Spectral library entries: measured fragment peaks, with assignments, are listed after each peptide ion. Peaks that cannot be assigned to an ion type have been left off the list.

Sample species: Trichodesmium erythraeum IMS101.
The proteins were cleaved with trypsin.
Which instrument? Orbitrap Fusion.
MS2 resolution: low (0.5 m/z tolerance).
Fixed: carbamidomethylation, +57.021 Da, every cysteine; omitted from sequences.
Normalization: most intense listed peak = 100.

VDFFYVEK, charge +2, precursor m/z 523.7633
129.13;23 y1-18
136.09;39 imm(Y)
147.17;37 y1
187.08;77 a2
215.10;54 b2
276.17;72 y2
362.08;11 b3
375.21;90 y3
376.25;19 y3 M+1
521.27;11 y4-17
538.23;92 y4
668.33;12 y5-17
685.32;67 y5
686.37;25 y5 M+1
832.42;100 y6
833.40;46 y6 M+1
947.38;67 y7
948.40;36 y7 M+1
Assignment confidence: 99%